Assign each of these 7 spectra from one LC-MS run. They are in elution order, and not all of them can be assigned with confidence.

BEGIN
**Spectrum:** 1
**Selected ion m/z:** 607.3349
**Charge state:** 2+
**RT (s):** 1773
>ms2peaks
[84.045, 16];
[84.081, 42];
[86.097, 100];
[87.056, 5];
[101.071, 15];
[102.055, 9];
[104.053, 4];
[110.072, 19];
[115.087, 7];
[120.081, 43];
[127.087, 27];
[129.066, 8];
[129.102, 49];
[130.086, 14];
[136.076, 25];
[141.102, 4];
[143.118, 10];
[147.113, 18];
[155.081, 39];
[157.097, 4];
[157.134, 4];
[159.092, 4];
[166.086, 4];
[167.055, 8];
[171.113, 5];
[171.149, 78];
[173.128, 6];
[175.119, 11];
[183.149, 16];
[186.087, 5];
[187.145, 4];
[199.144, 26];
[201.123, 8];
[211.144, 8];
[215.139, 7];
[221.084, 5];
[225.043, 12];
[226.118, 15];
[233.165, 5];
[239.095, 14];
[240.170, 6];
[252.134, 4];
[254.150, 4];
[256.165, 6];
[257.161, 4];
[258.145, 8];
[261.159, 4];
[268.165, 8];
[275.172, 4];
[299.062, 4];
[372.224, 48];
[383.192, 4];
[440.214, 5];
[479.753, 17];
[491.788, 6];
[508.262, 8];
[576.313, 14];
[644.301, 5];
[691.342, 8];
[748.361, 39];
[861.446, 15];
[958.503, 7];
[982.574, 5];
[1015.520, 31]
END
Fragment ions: 147.113 -> y1; 275.172 -> y2; 372.224 -> y3; 576.313 -> y5; 691.342 -> y6; 748.361 -> y7; 861.446 -> y8; 958.503 -> y9; 479.753 -> y9(2+); 1015.520 -> y10; 508.262 -> y10(2+); 199.144 -> b2; 256.165 -> b3; 129.102 -> y1-H2O; 130.086 -> y1-NH3; 257.161 -> y2-H2O; 258.145 -> y2-NH3; 171.149 -> a2; 127.087 -> internal-GP-CO; 143.118 -> internal-LG-CO; 155.081 -> internal-GP; 157.097 -> internal-VG; 171.113 -> internal-LG; 183.149 -> internal-PL-CO; 211.144 -> internal-PL; 226.118 -> internal-PQ; 254.150 -> internal-VGP; 268.165 -> internal-GPL; 383.192 -> internal-PLGN(+0.98); 440.214 -> internal-PLGN(+0.98)G; 84.045 -> Q-NH3 immonium; 84.081 -> K-NH3 immonium; 86.097 -> L/I immonium; 101.071 -> Q immonium; 120.081 -> F immonium
Top hit: VVGPLGN(+0.98)GFPQK
Match probability: 99%
Lower-ranked matches: none close

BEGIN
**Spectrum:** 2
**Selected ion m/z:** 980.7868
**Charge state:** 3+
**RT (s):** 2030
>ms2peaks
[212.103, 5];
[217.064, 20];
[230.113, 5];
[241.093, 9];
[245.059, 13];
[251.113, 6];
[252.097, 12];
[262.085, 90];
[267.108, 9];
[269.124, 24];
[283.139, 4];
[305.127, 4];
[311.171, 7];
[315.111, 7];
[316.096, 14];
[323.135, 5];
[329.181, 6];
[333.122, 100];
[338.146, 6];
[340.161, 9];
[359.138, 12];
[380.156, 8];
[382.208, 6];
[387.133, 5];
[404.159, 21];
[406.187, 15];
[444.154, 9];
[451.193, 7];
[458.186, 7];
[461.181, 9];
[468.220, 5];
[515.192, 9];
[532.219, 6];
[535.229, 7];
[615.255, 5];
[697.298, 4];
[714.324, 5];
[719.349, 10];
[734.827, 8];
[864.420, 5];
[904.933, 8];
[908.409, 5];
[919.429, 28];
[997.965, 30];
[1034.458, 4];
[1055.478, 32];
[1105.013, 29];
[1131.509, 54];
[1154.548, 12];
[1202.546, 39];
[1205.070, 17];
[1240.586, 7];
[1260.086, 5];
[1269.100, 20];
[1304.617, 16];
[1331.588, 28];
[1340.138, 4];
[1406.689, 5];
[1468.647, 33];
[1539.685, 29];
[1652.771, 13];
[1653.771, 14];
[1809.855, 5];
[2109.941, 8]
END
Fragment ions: 406.187 -> y3; 535.229 -> y4; 719.349 -> y6; 919.429 -> y8; 1034.458 -> y9; 1131.509 -> y10; 1202.546 -> y11; 1331.588 -> y12; 1468.647 -> y13; 734.827 -> y13(2+); 1539.685 -> y14; 1652.771 -> y15; 904.933 -> y17(2+); 997.965 -> y19(2+); 2109.941 -> y20; 1055.478 -> y20(2+); 1105.013 -> y21(2+); 1154.548 -> y22(2+); 1205.070 -> y23(2+); 1240.586 -> y24(2+); 1269.100 -> y25(2+); 1304.617 -> y26(2+); 1340.138 -> y27(2+); 262.085 -> b2; 333.122 -> b3; 404.159 -> b4; 461.181 -> b5; 532.219 -> b6; 1809.855 -> b19; 1260.086 -> y25-H2O(2+); 245.059 -> b2-NH3; 269.124 -> b3-CH4SO; 315.111 -> b3-H2O; 316.096 -> b3-NH3; 340.161 -> b4-CH4SO; 387.133 -> b4-NH3; 444.154 -> b5-NH3; 468.220 -> b6-CH4SO; 515.192 -> b6-NH3; 615.255 -> b7-H2O; 714.324 -> b8-H2O; 305.127 -> a3; 212.103 -> internal-GAT-H2O; 230.113 -> internal-GAT; 267.108 -> internal-HE; 329.181 -> internal-GATV; 338.146 -> internal-AHE; 1653.771 -> y15 iso1
Top hit: M(+15.99)NAAGATVVN(+0.98)GEGVIAHEAPDAEALEAC(+57.02)R
Match probability: 98%
Lower-ranked matches: none close

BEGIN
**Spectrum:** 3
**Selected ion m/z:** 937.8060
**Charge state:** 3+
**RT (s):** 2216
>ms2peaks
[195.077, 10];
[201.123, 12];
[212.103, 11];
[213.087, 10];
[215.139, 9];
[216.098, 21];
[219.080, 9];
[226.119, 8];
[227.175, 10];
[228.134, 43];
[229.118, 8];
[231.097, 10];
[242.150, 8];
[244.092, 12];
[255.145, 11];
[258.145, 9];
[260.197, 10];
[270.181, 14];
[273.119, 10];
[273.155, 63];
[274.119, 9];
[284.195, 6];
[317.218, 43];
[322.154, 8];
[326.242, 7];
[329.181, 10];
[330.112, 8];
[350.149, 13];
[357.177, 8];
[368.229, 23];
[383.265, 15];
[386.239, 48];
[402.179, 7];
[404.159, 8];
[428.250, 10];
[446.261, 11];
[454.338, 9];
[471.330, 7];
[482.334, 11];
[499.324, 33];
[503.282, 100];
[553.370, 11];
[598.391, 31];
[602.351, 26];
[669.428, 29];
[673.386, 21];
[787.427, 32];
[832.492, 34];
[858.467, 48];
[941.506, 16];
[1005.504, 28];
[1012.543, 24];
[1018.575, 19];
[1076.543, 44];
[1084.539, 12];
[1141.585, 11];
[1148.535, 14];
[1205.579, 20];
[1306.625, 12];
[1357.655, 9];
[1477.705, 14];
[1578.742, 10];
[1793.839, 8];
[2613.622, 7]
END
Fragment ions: 260.197 -> y2; 317.218 -> y3; 446.261 -> y4; 503.282 -> y5; 602.351 -> y6; 673.386 -> y7; 787.427 -> y8; 858.467 -> y9; 1005.504 -> y10; 1076.543 -> y11; 1205.579 -> y12; 1306.625 -> y13; 1477.705 -> y15; 1578.742 -> y16; 1793.839 -> y18; 273.155 -> b2; 386.239 -> b3; 499.324 -> b4; 598.391 -> b5; 669.428 -> b6; 832.492 -> b7; 1018.575 -> b8; 428.250 -> y4-H2O; 941.506 -> y10-CH4SO; 1012.543 -> y11-CH4SO; 1141.585 -> y12-CH4SO; 1148.535 -> y22-NH3(2+); 255.145 -> b2-H2O; 368.229 -> b3-H2O; 471.330 -> a4; 213.087 -> internal-TE-H2O; 216.098 -> internal-SQ; 219.080 -> internal-AM(+15.99); 227.175 -> internal-II; 228.134 -> internal-AVG; 231.097 -> internal-TE; 244.092 -> internal-GEG; 273.119 -> internal-TGN; 274.119 -> internal-WS; 284.195 -> internal-IVA; 322.154 -> internal-YW-CO; 326.242 -> internal-IIV; 350.149 -> internal-YW; 357.177 -> internal-AVGE; 402.179 -> internal-WSQ; 404.159 -> internal-AM(+15.99)AN; 454.338 -> internal-KIIV
Top hit: (+57.02)-SKIIVAYWSQTGNTEAM(+15.99)ANAVGEGIK
Match probability: 50%
Lower-ranked matches: SK(+57.02)IIVAYWSQTGNTEAM(+15.99)ANAVGEGIK, probability 20%
These differ only in where the modification sits.

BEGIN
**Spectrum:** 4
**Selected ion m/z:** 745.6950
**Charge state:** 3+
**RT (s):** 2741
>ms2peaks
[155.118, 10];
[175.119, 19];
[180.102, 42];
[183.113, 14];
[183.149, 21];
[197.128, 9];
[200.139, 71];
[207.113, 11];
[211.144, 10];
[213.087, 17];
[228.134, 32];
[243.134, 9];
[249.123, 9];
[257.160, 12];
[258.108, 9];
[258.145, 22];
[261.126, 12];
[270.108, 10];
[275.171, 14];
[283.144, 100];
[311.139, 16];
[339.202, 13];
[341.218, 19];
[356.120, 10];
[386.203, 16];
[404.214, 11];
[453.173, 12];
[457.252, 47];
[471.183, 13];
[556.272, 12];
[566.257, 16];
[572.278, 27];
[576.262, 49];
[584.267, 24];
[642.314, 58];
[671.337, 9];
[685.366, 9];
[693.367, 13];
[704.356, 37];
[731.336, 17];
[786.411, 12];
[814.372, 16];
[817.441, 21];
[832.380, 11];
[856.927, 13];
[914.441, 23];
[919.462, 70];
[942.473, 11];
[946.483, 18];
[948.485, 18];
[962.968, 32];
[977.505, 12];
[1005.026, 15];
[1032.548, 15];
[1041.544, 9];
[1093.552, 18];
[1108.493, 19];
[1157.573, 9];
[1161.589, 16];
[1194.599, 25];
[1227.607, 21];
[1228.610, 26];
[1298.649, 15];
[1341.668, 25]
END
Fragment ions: 275.171 -> y2; 404.214 -> y3; 576.262 -> y5; 704.356 -> y6; 817.441 -> y7; 946.483 -> y8; 1093.552 -> y9; 1194.599 -> y10; 1341.668 -> y11; 671.337 -> y11(2+); 856.927 -> y16(2+); 914.441 -> y17(2+); 962.968 -> y18(2+); 642.314 -> y18(3+); 311.139 -> b2; 257.160 -> y2-H2O; 258.145 -> y2-NH3; 386.203 -> y3-H2O; 283.144 -> a2; 270.108 -> internal-PN(+0.98)G; 471.183 -> internal-PN(+0.98)GGGS
Top hit: YFPN(+0.98)GGGSIFTFEIKGDEQK
Match probability: 90%
Lower-ranked matches: none close

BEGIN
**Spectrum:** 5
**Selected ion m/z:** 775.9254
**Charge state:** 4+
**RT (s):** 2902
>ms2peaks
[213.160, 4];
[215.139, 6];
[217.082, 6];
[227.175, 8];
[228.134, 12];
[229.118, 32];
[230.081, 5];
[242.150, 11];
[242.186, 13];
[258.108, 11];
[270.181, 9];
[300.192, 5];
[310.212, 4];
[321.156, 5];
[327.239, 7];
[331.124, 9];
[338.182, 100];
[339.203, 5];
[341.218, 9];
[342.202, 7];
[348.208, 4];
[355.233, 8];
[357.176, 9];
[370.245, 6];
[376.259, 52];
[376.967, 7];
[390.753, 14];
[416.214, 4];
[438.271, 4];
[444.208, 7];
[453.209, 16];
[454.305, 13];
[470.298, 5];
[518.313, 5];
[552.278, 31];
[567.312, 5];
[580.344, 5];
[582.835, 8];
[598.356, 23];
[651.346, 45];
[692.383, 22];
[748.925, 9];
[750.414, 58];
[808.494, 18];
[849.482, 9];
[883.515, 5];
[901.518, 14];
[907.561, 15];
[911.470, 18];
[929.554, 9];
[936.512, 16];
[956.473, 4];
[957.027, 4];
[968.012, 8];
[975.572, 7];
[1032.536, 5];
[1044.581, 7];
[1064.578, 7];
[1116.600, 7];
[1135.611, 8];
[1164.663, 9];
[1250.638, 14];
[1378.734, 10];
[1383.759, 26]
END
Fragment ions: 338.182 -> y2; 453.209 -> y3; 552.278 -> y4; 651.346 -> y5; 750.414 -> y6; 849.482 -> y7; 936.512 -> y8; 1064.578 -> y9; 1135.611 -> y10; 1250.638 -> y11; 1378.734 -> y12; 911.470 -> y16(2+); 968.012 -> y17(2+); 1032.536 -> y18(2+); 229.118 -> b2; 342.202 -> b3; 470.298 -> b4; 598.356 -> b5; 348.208 -> b6(2+); 808.494 -> b7; 907.561 -> b8; 518.313 -> b9(2+); 1164.663 -> b10; 582.835 -> b10(2+); 321.156 -> y2-NH3; 580.344 -> b5-H2O; 339.203 -> b6-H2O(2+); 1116.600 -> b20-H2O(2+); 213.160 -> internal-IV; 217.082 -> internal-SE; 228.134 -> internal-VQ; 242.186 -> internal-LK; 258.108 -> internal-QE; 310.212 -> internal-PIV; 331.124 -> internal-SEN; 341.218 -> internal-IVQ; 357.176 -> internal-VQE; 370.245 -> internal-LKQ; 438.271 -> internal-QPIV; 444.208 -> internal-ISEN; 567.312 -> internal-PIVQE
Top hit: VELKQPIVQEISENIKDAQSVVVVDYR with an M+2 precursor
Match probability: 99%
Lower-ranked matches: none close

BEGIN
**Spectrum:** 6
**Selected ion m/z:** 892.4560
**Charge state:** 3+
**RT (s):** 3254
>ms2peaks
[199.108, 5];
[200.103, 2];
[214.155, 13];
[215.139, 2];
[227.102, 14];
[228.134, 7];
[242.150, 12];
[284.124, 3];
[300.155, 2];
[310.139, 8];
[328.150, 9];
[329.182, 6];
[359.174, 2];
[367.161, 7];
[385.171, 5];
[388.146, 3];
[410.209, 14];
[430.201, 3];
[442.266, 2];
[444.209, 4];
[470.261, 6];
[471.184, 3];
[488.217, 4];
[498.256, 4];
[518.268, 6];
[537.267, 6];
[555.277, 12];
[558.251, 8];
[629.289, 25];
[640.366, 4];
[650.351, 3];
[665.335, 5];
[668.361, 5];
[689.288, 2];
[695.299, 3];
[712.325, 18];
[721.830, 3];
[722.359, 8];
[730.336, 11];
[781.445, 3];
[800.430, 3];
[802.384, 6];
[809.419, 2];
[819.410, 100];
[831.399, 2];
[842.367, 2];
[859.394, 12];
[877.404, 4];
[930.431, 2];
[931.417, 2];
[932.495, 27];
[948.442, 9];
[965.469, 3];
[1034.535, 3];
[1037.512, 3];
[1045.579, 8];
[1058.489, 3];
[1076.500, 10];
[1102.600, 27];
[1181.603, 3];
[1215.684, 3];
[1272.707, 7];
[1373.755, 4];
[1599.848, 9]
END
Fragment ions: 518.268 -> y5; 665.335 -> y6; 722.359 -> y7; 819.410 -> y8; 410.209 -> y8(2+); 932.495 -> y9; 1045.579 -> y10; 1102.600 -> y11; 1215.684 -> y12; 1272.707 -> y13; 1373.755 -> y14; 1599.848 -> y16; 800.430 -> y16(2+); 242.150 -> b2; 329.182 -> b3; 444.209 -> b4; 558.251 -> b5; 629.289 -> b6; 730.336 -> b7; 877.404 -> b8; 948.442 -> b9; 1076.500 -> b10; 802.384 -> y8-NH3; 712.325 -> b7-H2O; 859.394 -> b8-H2O; 930.431 -> b9-H2O; 931.417 -> b9-NH3; 1058.489 -> b10-H2O; 214.155 -> a2; 199.108 -> internal-PE-CO; 200.103 -> internal-AQ; 227.102 -> internal-PE; 228.134 -> internal-GLG; 310.139 -> internal-PET-H2O; 328.150 -> internal-PET; 359.174 -> internal-PGFG; 385.171 -> internal-PETG; 388.146 -> internal-ASDN; 498.256 -> internal-PETGL; 555.277 -> internal-PETGLG
Top hit: (+57.02)-IASDNATFAQPETGLGIIPGFGGTQR
Match probability: 70%
Lower-ranked matches: none close

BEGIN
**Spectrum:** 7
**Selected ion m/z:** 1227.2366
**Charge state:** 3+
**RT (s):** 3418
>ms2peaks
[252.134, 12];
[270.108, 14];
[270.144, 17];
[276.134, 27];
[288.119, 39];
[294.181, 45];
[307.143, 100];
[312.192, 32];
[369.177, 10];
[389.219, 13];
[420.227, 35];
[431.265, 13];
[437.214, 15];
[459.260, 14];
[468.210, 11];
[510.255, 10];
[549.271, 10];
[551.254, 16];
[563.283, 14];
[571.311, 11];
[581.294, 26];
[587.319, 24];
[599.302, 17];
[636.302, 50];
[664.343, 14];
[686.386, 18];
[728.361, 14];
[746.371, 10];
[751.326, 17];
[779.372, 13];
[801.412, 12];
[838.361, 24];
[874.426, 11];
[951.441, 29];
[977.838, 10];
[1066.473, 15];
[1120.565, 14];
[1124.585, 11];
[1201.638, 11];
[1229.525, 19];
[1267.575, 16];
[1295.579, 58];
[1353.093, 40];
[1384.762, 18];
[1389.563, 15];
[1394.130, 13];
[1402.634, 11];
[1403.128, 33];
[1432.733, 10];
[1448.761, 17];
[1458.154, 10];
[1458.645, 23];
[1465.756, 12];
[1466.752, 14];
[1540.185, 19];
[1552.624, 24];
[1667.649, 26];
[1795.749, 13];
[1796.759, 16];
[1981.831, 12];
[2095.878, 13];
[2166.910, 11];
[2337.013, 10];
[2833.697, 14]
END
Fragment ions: 307.143 -> y2; 420.227 -> y3; 549.271 -> y4; 636.302 -> y5; 751.326 -> y6; 838.361 -> y7; 951.441 -> y8; 1066.473 -> y9; 1229.525 -> y10; 1389.563 -> y11; 1552.624 -> y12; 1667.649 -> y13; 1795.749 -> y14; 1981.831 -> y15; 2095.878 -> y16; 2166.910 -> y17; 2337.013 -> y19; 1295.579 -> y22(2+); 1353.093 -> y23(2+); 1402.634 -> y24(2+); 1540.185 -> y26(2+); 288.119 -> b3; 599.302 -> b6; 746.371 -> b7; 874.426 -> b8; 1394.130 -> y24-NH3(2+); 1458.154 -> y25-NH3(2+); 270.108 -> b3-H2O; 468.210 -> b5-H2O; 581.294 -> b6-H2O; 728.361 -> b7-H2O; 571.311 -> a6; 252.134 -> internal-APT-H2O; 270.144 -> internal-APT; 276.134 -> internal-FQ; 294.181 -> internal-PTL-H2O; 312.192 -> internal-PTL; 369.177 -> internal-VN(+0.98)GP; 389.219 -> internal-LFQ; 459.260 -> internal-PTLF; 587.319 -> internal-PTLFQ; 686.386 -> internal-PTLFQV; 1403.128 -> y24(2+) iso1; 1458.645 -> y25-NH3(2+) iso1; 1796.759 -> y14 iso1
Top hit: SEAPTLFQVN(+0.98)GPVGLANWKDYC(+57.02)YDLSDSEIC(+57.02)K with an M+2 precursor
Match probability: 90%
Lower-ranked matches: none close

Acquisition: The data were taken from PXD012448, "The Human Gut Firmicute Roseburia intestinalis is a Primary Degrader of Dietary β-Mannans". Source organism: Roseburia intestinalis L1-82. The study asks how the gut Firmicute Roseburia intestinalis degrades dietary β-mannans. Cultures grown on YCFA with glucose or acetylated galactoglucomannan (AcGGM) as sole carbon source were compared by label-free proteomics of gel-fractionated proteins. Conditions of this sample: strain: L1-82; genome: PRJNA30005; medium: YCFA with 0.5% glucose; time: mid-exponential phase. The enzyme used for digestion was trypsin. These are HCD spectra acquired on Q Exactive.